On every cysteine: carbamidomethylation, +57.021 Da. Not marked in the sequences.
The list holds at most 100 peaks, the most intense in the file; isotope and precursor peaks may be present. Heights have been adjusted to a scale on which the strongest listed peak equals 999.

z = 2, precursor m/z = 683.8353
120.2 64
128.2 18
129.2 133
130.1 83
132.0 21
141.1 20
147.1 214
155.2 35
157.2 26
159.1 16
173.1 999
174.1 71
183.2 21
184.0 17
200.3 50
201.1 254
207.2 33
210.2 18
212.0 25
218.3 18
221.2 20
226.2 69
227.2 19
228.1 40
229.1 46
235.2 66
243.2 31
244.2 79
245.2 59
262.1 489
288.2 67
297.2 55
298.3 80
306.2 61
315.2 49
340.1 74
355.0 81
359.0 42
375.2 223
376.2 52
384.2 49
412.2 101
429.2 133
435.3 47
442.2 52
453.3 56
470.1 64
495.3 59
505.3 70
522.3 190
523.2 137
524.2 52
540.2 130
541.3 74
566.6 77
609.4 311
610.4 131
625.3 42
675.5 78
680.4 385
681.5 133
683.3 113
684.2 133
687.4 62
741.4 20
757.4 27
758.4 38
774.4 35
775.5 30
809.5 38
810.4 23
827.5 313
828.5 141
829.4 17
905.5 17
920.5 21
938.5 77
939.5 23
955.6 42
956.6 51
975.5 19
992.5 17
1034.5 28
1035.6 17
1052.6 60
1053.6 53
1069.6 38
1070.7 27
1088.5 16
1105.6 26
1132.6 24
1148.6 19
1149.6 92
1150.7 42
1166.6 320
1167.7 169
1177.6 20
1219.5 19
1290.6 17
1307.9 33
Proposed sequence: SLSSSQLECLSR (95%)
PTMs: only the fixed ones
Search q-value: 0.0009
Species: Homo sapiens
Fragment ions: y1-H2O at 157.2 | a2 at 173.1 | b2-H2O at 183.2 | b2 at 201.1 | y2-H2O at 244.2 | y2 at 262.1 | b3 at 288.2 | b4 or y3 at 375.2 | y7 2+ at 453.3 | y9 2+ at 540.2 | b10-NH3 at 1088.5 | b10 at 1105.6 | y10-H2O at 1148.6 | y10 at 1166.6 | y10 13C at 1167.7

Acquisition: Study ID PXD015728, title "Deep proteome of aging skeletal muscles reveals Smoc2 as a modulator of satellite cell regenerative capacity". Sample origin: Homo sapiens. The digest was prepared with trypsin. The instrument was Orbitrap Fusion Lumos. Expect fragment mass errors of up to 0.5 m/z.